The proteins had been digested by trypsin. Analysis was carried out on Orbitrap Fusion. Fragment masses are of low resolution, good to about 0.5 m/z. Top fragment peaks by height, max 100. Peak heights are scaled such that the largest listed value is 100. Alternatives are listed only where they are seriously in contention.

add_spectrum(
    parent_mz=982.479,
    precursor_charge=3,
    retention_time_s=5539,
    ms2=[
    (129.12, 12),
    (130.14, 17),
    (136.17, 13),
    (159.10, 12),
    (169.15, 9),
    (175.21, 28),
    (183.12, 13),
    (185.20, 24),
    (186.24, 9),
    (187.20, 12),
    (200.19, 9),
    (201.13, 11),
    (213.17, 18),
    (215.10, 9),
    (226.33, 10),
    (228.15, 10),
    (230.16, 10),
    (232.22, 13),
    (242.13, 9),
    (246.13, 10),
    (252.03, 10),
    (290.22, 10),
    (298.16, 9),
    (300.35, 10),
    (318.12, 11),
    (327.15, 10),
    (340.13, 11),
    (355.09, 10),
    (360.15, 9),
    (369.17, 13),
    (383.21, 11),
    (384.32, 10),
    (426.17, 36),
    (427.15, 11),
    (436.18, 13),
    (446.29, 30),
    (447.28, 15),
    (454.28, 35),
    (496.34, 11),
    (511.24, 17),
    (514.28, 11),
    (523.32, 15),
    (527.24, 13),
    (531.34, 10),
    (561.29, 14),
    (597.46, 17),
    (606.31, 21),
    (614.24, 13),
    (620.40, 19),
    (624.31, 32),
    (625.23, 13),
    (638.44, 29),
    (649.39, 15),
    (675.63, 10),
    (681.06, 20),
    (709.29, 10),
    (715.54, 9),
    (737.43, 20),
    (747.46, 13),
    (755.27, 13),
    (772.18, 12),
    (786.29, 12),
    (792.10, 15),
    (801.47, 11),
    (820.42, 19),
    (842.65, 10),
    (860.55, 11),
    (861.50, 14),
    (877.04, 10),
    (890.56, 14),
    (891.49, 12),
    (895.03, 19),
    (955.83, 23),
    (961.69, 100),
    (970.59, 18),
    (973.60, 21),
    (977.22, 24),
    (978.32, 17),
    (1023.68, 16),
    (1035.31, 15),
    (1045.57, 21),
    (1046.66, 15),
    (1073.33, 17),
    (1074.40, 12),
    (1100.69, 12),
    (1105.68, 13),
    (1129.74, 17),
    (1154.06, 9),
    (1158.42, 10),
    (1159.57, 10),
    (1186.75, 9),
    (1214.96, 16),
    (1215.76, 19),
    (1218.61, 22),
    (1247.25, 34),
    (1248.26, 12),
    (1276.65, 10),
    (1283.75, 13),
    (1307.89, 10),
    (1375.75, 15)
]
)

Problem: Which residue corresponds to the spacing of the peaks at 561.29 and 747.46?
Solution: The spacing of 186.17 matches tryptophan (W), whose residue mass is 186.08.

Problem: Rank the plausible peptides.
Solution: GGSDHGLIM(ox)QGPHGPISEADILWDLASR, confident

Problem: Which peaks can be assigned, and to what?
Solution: 175.21 (y1) | 446.29 (y4) | 561.29 (y5) | 747.46 (y6) | 860.55 (y7) | 973.60 (y8) | 1375.75 (y12) | 890.56 (y16^2+) | 454.28 (b5) | 511.24 (b6) | 624.31 (b7) | 737.43 (b8) | 681.06 (b14^2+) | 436.18 (b5-H2O) | 606.31 (b7-H2O) | 426.17 (a5) | 159.10 (W immonium) | 625.23 (b7 isotope)

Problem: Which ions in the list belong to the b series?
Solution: b5, b6, b7, b8 and b14.

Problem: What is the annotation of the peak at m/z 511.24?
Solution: It is b6 at m/z 511.24: the first 6 residues (GGSDHG), charge 1+.

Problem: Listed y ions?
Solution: y1, y4, y5, y6, y7, y8, y12 and y16.

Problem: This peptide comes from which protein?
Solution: MurNAc-LAA domain-containing protein (MSMEI_6744, I7FPF9), residues 202 to 229; number of other genes with the same peptide: 1.